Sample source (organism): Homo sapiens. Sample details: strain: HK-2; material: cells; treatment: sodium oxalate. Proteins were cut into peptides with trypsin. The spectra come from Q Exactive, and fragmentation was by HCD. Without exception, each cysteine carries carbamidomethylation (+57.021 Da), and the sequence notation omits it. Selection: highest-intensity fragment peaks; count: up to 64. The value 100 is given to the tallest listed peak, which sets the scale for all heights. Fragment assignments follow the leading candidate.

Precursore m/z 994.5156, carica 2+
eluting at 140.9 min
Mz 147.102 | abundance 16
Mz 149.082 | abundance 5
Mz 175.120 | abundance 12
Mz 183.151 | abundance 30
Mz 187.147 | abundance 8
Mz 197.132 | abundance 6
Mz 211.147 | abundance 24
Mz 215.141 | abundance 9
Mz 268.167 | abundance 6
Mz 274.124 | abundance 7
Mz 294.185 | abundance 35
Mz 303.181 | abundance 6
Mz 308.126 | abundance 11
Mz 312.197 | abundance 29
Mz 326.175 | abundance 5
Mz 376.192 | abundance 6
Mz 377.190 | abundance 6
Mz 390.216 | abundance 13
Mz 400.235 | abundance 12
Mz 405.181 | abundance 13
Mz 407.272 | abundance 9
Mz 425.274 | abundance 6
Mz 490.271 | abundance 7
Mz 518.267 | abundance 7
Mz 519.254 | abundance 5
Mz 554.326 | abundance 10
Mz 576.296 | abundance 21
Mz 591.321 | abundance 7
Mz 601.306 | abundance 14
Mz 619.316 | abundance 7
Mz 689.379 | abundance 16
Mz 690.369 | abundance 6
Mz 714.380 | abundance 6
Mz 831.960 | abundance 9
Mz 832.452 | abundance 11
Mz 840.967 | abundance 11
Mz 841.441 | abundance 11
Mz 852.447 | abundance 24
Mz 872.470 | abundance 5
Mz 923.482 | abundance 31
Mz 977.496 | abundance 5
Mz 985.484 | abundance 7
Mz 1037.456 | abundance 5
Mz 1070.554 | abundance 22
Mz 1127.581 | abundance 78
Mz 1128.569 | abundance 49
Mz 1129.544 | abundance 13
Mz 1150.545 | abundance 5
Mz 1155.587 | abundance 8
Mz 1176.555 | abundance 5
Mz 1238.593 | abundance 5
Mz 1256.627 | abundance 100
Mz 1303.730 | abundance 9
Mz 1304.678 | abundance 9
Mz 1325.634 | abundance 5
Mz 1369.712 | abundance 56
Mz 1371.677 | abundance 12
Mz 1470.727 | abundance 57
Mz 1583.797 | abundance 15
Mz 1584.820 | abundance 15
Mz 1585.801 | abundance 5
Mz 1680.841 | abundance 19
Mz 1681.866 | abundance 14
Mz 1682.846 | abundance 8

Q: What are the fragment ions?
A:
175.120  y1
303.181  y3
390.216  y4
576.296  y5
689.379  y6
852.447  y7
923.482  y8
1070.554  y9
1127.581  y10
1256.627  y11
1369.712  y12
1470.727  y13
308.126  b3
405.181  b4
518.267  b5
619.316  b6
1238.593  y11-18
831.960  y15-18^2
832.452  y15-17^2
601.306  b6-18
714.380  b7-18
490.271  a5
591.321  a6
183.151  int. PL-28
187.147  int. LT-28
197.132  int. LT-18
211.147  int. PL
215.141  int. LT
274.124  int. WS
294.185  int. PLT-18
312.197  int. PLT
554.326  int. PLTIE

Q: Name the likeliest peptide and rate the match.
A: SGYPLTIEGFAYLWSGAR
Match confidence: 99%
Also possible: none in contention

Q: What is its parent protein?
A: Heterogeneous nuclear ribonucleoprotein U-like protein 1 (HNRNPUL1, Q9BUJ2), residues 230 to 247.